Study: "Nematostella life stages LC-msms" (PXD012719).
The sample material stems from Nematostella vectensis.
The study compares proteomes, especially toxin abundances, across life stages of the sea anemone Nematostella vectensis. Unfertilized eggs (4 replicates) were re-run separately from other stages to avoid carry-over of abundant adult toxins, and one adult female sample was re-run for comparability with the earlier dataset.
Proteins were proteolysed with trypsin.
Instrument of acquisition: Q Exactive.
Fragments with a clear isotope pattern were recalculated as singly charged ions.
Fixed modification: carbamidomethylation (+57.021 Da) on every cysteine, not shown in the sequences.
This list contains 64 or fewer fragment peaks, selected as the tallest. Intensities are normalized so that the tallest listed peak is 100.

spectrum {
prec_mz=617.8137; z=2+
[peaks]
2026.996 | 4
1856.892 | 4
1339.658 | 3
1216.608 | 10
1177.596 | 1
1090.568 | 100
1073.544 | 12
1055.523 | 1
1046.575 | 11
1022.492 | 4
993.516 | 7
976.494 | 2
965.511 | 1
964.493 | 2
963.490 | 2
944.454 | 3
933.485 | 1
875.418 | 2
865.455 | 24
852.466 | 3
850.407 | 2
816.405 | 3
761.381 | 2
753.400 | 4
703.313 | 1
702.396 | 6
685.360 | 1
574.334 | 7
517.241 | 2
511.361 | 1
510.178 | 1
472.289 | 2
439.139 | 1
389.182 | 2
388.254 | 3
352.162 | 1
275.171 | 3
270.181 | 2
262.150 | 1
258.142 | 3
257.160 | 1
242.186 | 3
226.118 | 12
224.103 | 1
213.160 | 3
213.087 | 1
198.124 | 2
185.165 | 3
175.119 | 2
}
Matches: {"GSPQYQWLQK": "confident, 99%"}
Modifications: none
Elemental formula: C57H83N15O16
Calculated monoisotopic mass: 1233.6142 Da
Explained intensity: 70%
Backbone bonds with an ion: 8 of 9
From protein: Acid phosphatase (NEMVEDRAFT_v1g103923, A7S424)
Position in protein: 170-179
Organism: Nematostella vectensis
Neutral mass: 1233.613 Da
Interpreted peaks:
198.124  PQ-CO internal
224.103  b3-H2O
226.118  PQ internal
257.160  y2-H2O
258.142  y2-NH3
275.171  y2
352.162  b4-H2O
388.254  y3
389.182  PQY internal
517.241  PQYQ internal
574.334  y4
685.360  y5-NH3
702.396  y5
816.405  PQYQWL internal
865.455  y6
976.494  y7-NH3
993.516  y7
1073.544  y8-NH3
1090.568  y8
1177.596  y9